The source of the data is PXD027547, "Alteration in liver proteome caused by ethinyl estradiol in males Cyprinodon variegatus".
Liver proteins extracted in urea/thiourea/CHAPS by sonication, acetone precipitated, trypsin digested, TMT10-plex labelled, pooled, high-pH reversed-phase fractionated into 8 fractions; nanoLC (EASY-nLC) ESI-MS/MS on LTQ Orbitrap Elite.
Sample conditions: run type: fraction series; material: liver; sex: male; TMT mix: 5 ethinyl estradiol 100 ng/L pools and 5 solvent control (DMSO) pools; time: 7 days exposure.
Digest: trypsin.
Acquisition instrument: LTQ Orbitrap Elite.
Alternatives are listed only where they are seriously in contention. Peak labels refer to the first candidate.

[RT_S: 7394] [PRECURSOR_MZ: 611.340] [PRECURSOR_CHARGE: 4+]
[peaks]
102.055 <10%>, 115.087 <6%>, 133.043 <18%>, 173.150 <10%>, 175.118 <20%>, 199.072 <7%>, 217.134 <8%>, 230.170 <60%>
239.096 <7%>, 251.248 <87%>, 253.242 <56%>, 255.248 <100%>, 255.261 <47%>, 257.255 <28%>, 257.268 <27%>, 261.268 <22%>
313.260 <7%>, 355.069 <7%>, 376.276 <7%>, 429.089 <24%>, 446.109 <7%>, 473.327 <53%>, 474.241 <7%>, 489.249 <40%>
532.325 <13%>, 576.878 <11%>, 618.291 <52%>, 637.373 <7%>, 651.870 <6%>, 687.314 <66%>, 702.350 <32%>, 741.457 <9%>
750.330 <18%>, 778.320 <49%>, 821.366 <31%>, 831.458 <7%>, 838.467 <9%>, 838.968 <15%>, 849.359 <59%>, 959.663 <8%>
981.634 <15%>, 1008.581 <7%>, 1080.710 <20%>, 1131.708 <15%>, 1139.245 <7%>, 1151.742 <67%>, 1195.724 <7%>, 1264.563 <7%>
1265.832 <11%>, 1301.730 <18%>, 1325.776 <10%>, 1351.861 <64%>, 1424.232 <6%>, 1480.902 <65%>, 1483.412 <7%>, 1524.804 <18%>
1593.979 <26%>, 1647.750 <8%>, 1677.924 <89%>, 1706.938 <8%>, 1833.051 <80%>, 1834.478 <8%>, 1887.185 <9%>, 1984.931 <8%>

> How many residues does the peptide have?
The peptide is 19 residues long.

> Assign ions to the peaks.
376.276	y1 +K[TMT6plex]
473.327	y2 +P
981.634	y7
1080.710	y8 +V
1151.742	y9 +A
1351.861	y11 +SI
1480.902	y12 +E
1593.979	y13 +I
489.249	b3 +[TMT6plex]-GSD
618.291	b4 +E
778.320	b5 +C[Carbamidomethyl]
849.359	b6 +A
750.330	a5
821.366	a6
102.055	immonium E
133.043	immonium C(cam)
230.170	cleaved tag

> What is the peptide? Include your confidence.
[TMT6plex]-GSDEC[Carbamidomethyl]AIESIAVAARPIPK[TMT6plex]
Confidence in the match: very strong
Probable second peptide in the scan: [TMT6plex]-EDLDLEK[TMT6plex]PFLR/3 at m/z 611.69, with y1 175.118, b2 474.241, y4 532.325, b4 702.350, y7 1131.708, b7 1301.730